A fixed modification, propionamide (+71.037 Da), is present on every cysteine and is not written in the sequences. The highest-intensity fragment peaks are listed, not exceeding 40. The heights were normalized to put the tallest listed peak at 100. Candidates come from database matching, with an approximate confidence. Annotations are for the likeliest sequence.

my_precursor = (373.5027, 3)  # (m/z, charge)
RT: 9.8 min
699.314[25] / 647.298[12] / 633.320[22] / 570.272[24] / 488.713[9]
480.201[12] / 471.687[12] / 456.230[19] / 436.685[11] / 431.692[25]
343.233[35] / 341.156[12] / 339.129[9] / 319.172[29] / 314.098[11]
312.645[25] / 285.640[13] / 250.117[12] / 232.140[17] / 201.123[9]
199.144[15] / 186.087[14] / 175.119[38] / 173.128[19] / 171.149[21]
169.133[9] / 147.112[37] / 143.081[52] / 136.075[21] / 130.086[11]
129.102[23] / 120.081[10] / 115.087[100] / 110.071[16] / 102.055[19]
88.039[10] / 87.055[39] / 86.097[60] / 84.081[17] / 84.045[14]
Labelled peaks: none made
Plausible peptides: not identified
Measured neutral mass: 1117.486 Da

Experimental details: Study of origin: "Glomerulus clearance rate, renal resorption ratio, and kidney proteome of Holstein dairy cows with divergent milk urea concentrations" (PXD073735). The analysed material came from Bos taurus. Sample conditions: strain: German Holstein; material: kidney cortex and medulla; medium: total mixed ration, 15% crude protein. Proteins were cut into peptides with trypsin. MS/MS acquired on Q Exactive HF.